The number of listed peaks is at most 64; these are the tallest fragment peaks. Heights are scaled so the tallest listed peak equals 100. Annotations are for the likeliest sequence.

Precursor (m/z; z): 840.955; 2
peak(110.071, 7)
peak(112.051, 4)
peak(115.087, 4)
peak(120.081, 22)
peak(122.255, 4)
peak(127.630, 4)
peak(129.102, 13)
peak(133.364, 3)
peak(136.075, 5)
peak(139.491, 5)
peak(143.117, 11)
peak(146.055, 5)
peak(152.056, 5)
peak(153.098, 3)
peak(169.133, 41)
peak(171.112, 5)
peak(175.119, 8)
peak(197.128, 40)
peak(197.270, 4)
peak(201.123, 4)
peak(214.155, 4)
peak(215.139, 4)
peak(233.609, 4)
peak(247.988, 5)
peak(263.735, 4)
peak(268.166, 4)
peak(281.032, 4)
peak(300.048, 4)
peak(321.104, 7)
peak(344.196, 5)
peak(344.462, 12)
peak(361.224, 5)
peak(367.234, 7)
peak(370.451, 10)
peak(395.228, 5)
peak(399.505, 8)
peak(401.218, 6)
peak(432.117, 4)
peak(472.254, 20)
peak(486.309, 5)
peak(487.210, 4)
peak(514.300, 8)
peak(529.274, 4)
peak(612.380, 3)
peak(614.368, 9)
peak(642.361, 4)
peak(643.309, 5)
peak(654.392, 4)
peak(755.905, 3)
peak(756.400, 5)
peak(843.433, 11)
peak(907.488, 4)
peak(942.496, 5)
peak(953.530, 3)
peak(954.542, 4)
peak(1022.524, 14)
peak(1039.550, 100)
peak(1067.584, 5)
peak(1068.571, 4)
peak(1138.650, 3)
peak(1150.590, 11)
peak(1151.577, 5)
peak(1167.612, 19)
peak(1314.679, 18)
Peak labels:
* 487.210 = y4
* 643.309 = y5 +R
* 756.400 = y6 +L
* 843.433 = y7 +S
* 942.496 = y8 +V
* 1039.550 = y9 +P
* 1167.612 = y10 +Q
* 1314.679 = y11 +F
* 755.905 = y13++ +PV
* 171.112 = b2 +GL
* 268.166 = b3 +P
* 367.234 = b4 +V
* 514.300 = b5 +F
* 642.361 = b6 +Q
* 1022.524 = y9-NH3
* 1150.590 = y10-NH3
* 143.117 = a2
* 486.309 = a5
* 614.368 = a6
* 169.133 = int PV-CO
* 197.128 = int PV
* 201.123 = int SL
* 344.196 = int PVF
* 472.254 = int PVFQ
* 120.081 = imm(F)
Proposed peptide: GLPVFQPVSLRPQEN
ID confidence: 99%
Modified residues: none
Molecular formula: C76H121N21O22
Explained intensity: 66%
Protein: Methionyl-tRNA formyltransferase (fmt, Q8X8F1)
Observed mass: 1679.895 Da
Specificity: one end was not made by the enzyme
Stretches of unproven order: G1-L2, P12-N15

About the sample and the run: The sample: material: cell-free expression reaction (PURE system); time: 16 h at 37 °C; extract: tryptic digest. The protein sample was treated with trypsin for digestion. Acquired on Q Exactive.